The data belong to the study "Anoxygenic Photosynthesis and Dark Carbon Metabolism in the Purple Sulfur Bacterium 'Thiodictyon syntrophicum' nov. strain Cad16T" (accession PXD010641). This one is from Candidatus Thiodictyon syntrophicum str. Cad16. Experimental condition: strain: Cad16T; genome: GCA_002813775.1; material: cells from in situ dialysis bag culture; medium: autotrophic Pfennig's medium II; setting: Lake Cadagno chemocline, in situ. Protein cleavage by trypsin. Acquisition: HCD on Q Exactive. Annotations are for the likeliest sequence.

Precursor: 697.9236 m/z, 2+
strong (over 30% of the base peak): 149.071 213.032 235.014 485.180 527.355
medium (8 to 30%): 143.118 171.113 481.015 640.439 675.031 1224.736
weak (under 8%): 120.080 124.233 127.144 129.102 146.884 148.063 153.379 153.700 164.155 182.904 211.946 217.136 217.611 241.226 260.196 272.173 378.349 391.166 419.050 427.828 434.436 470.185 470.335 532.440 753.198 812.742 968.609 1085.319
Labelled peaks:
y(2)+ 260.196
y(4)+ 470.335
y(5)+ 527.355
y(6)+ 640.439
y(9)+ 968.609
y(13)+ 1224.736
b(2)+ 171.113
y(1)-H2O+ 129.102
a(2)+ 143.118
Proposed sequence: AVAGGATQVIGPLLK (90%)
Elemental formula: C63H111N17O18
Calculated monoisotopic mass: 1393.8293 Da
From protein: LppC family lipoprotein (THSYN_01495, A0A2K8U2W7)
Location: 110-124
Protein's organism: Candidatus Thiodictyon
Observed mass: 1393.833 Da